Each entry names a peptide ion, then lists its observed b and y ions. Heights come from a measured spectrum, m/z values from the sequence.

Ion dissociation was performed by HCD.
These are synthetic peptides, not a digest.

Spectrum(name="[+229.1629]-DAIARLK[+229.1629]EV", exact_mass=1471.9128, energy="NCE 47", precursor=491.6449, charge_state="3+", peakList=[(118.086, 4, "y(1)"), (345.197, 59, "b(1)"), (378.732, 13, "b(5)++"), (416.234, 100, "b(2)"), (472.808, 5, "y(6)++"), (529.318, 63, "b(3)"), (564.869, 14, "y(8)++"), (600.355, 29, "b(4)"), (604.387, 20, "y(3)"), (717.471, 12, "y(4)"), (869.541, 8, "b(6)")])

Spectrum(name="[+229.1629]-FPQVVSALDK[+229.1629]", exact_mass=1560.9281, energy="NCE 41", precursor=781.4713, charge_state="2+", peakList=[(376.276, 100, "y(1)"), (377.239, 88, "b(1)"), (474.291, 9, "b(2)"), (491.303, 27, "y(2)"), (602.350, 35, "b(3)"), (604.387, 22, "y(3)"), (675.424, 18, "y(4)"), (701.418, 23, "b(4)"), (762.456, 40, "y(5)"), (800.487, 11, "b(5)"), (861.524, 23, "y(6)"), (887.519, 9, "b(6)"), (958.556, 5, "b(7)"), (960.593, 12, "y(7)"), (1071.640, 5, "b(8)"), (1088.651, 3, "y(8)"), (1185.704, 19, "y(9)")])

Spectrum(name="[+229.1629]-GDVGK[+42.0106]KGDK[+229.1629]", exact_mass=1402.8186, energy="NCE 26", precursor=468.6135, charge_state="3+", peakList=[(338.713, 4, "y(4)++"), (376.276, 38, "y(1)"), (402.219, 12, "b(2)"), (423.766, 2, "y(5)++"), (428.758, 35, "b(6)++"), (452.277, 2, "y(6)++"), (457.269, 7, "b(7)++"), (491.303, 15, "y(2)"), (501.811, 25, "y(7)++"), (514.782, 4, "b(8)++"), (548.324, 100, "y(3)"), (558.308, 2, "b(4)"), (676.419, 4, "y(4)"), (728.414, 7, "b(5)")])

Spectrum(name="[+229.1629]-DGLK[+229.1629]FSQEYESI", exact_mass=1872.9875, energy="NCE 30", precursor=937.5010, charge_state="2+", peakList=[(132.102, 1, "y(1)"), (219.134, 3, "y(2)"), (345.197, 19, "b(1)"), (402.219, 2, "b(2)"), (515.303, 2, "b(3)"), (553.834, 5, "b(6)++"), (617.863, 14, "b(7)++"), (682.385, 56, "b(8)++"), (763.916, 41, "b(9)++"), (828.438, 100, "b(10)++"), (871.954, 42, "b(11)++"), (1019.629, 3, "b(5)"), (1106.661, 2, "b(6)"), (1234.720, 2, "b(7)"), (1359.699, 2, "y(9)"), (1363.762, 2, "b(8)"), (1529.805, 4, "y(11)")])

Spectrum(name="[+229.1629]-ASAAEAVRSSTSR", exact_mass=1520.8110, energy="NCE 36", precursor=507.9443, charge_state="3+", peakList=[(175.119, 100, "y(1)"), (262.151, 8, "y(2)"), (301.207, 14, "b(1)"), (347.186, 9, "y(6)++"), (363.199, 5, "y(3)"), (388.239, 5, "b(2)"), (432.238, 89, "y(8)++"), (450.231, 9, "y(4)"), (459.276, 38, "b(3)"), (530.314, 50, "b(4)"), (532.278, 6, "y(10)++"), (537.263, 48, "y(5)"), (580.317, 6, "b(10)++"), (611.313, 31, "y(12)++"), (630.841, 16, "b(11)++"), (659.356, 90, "b(5)"), (674.357, 54, "b(12)++"), (730.393, 55, "b(6)"), (829.462, 10, "b(7)")])

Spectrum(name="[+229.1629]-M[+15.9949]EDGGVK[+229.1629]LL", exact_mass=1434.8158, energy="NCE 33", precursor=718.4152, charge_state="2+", peakList=[(377.206, 23, "b(1)"), (506.248, 15, "b(2)"), (596.326, 51, "b(7)++"), (602.444, 27, "y(3)"), (621.275, 59, "b(3)"), (652.868, 63, "b(8)++"), (678.297, 3, "b(4)"), (701.512, 6, "y(4)"), (735.318, 3, "b(5)"), (758.534, 6, "y(5)"), (815.555, 100, "y(6)"), (834.386, 6, "b(6)"), (930.582, 15, "y(7)"), (1059.625, 18, "y(8)")])

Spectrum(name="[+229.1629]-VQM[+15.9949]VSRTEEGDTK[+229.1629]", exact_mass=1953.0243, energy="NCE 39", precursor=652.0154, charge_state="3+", peakList=[(329.239, 41, "b(1)"), (376.276, 26, "y(1)"), (457.297, 22, "b(2)"), (477.323, 100, "y(2)"), (582.807, 7, "y(8)++"), (588.816, 7, "b(8)++"), (592.350, 11, "y(3)"), (604.333, 7, "b(3)"), (626.323, 7, "y(9)++"), (649.372, 52, "y(4)"), (653.337, 4, "b(9)++"), (675.857, 15, "y(10)++"), (739.361, 11, "b(11)++"), (778.414, 26, "y(5)"), (813.404, 4, "y(12)++"), (907.457, 7, "y(6)"), (1008.505, 11, "y(7)")])

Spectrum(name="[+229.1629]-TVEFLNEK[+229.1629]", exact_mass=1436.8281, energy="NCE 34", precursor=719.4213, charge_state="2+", peakList=[(331.218, 99, "b(1)"), (376.276, 85, "y(1)"), (430.286, 59, "b(2)"), (505.318, 40, "y(2)"), (559.329, 100, "b(3)"), (619.361, 69, "y(3)"), (706.397, 70, "b(4)"), (732.445, 47, "y(4)"), (819.481, 42, "b(5)"), (879.514, 46, "y(5)"), (933.524, 22, "b(6)"), (1008.556, 33, "y(6)"), (1062.567, 23, "b(7)"), (1107.625, 24, "y(7)")])

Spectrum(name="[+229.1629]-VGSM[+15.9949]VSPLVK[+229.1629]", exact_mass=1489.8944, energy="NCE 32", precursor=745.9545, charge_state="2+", peakList=[(329.239, 58, "b(1)"), (376.276, 91, "y(1)"), (386.260, 18, "b(2)"), (473.292, 24, "b(3)"), (475.344, 30, "y(2)"), (588.428, 5, "y(3)"), (620.328, 18, "b(4)"), (685.481, 100, "y(4)"), (719.396, 20, "b(5)"), (772.513, 64, "y(5)"), (806.428, 27, "b(6)"), (871.581, 23, "y(6)"), (1016.565, 11, "b(8)"), (1018.617, 4, "y(7)"), (1105.649, 4, "y(8)"), (1115.633, 16, "b(9)"), (1162.670, 17, "y(9)")])

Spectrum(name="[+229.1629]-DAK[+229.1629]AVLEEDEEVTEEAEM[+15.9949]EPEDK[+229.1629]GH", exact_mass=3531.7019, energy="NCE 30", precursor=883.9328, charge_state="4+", peakList=[(156.077, 29, "y(1)"), (213.098, 6, "y(2)"), (285.682, 12, "y(3)++"), (343.195, 5, "y(4)++"), (345.197, 12, "b(1)"), (387.250, 4, "b(3)++"), (407.716, 2, "y(5)++"), (416.234, 2, "b(2)"), (422.768, 6, "b(4)++"), (456.243, 68, "y(6)++"), (472.302, 20, "b(5)++"), (520.764, 5, "y(7)++"), (528.845, 21, "b(6)++"), (570.356, 16, "y(3)"), (593.366, 19, "b(7)++"), (594.282, 13, "y(8)++"), (657.887, 16, "b(8)++"), (658.803, 6, "y(9)++"), (694.322, 10, "y(10)++"), (715.401, 35, "b(9)++"), (758.843, 3, "y(11)++"), (779.922, 37, "b(10)++"), (814.426, 6, "y(5)"), (823.364, 2, "y(12)++"), (844.443, 100, "b(11)++"), (873.888, 5, "y(13)++"), (893.977, 74, "b(12)++"), (911.478, 78, "y(6)"), (943.598, 2, "b(5)"), (944.501, 26, "b(13)++"), (1009.023, 22, "b(14)++"), (1040.521, 14, "y(7)"), (1052.465, 2, "y(16)++"), (1073.544, 36, "b(15)++"), (1109.062, 19, "b(16)++"), (1126.551, 5, "b(24)+++"), (1173.584, 15, "b(17)++"), (1187.556, 6, "y(8)"), (1247.101, 5, "b(18)++"), (1311.623, 4, "b(19)++"), (1316.599, 3, "y(9)"), (1387.636, 2, "y(10)"), (1429.794, 3, "b(9)")])

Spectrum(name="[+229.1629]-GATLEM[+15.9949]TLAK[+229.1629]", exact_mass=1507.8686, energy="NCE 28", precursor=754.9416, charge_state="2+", peakList=[(287.192, 14, "b(1)"), (358.229, 42, "b(2)"), (376.276, 94, "y(1)"), (447.313, 64, "y(2)"), (459.276, 44, "b(3)"), (560.397, 40, "y(3)"), (572.361, 43, "b(4)"), (661.445, 30, "y(4)"), (701.403, 100, "b(5)"), (808.480, 28, "y(5)"), (848.439, 13, "b(6)"), (937.523, 20, "y(6)"), (949.486, 9, "b(7)"), (1062.570, 16, "b(8)"), (1133.607, 19, "b(9)"), (1151.654, 15, "y(8)")])

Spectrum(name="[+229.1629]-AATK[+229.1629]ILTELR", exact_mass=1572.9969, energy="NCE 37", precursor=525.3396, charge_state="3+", peakList=[(175.119, 59, "y(1)"), (288.203, 81, "y(2)"), (301.207, 6, "b(1)"), (372.244, 5, "b(2)"), (415.779, 16, "b(4)++"), (472.321, 27, "b(5)++"), (518.293, 6, "y(4)"), (528.863, 29, "b(6)++"), (579.387, 29, "b(7)++"), (601.887, 10, "y(8)++"), (631.377, 10, "y(5)"), (637.406, 19, "y(9)++"), (643.908, 100, "b(8)++"), (700.450, 26, "b(9)++"), (744.461, 6, "y(6)")])

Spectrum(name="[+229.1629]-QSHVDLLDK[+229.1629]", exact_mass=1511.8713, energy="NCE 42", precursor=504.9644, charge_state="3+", peakList=[(291.664, 52, "b(3)++"), (341.198, 9, "b(4)++"), (358.229, 28, "b(1)"), (359.239, 3, "y(4)++"), (376.276, 62, "y(1)"), (398.711, 100, "b(5)++"), (445.261, 56, "b(2)"), (455.253, 1, "b(6)++"), (491.303, 44, "y(2)"), (582.320, 40, "b(3)"), (604.387, 24, "y(3)"), (681.388, 1, "b(4)"), (717.471, 10, "y(4)"), (796.415, 7, "b(5)"), (832.498, 11, "y(5)"), (931.566, 1, "y(6)")])

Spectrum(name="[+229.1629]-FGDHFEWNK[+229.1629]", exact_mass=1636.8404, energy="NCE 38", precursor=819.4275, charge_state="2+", peakList=[(343.677, 3, "b(4)++"), (376.276, 31, "y(1)"), (377.239, 17, "b(1)"), (434.260, 10, "b(2)"), (481.732, 1, "b(6)++"), (490.319, 23, "y(2)"), (545.288, 3, "y(6)++"), (549.287, 100, "b(3)"), (631.312, 1, "y(8)++"), (676.398, 26, "y(3)"), (686.346, 28, "b(4)"), (833.414, 14, "b(5)"), (952.509, 12, "y(5)"), (962.457, 19, "b(6)"), (1089.568, 12, "y(6)"), (1148.536, 4, "b(7)"), (1261.616, 3, "y(8)"), (1262.579, 5, "b(8)")])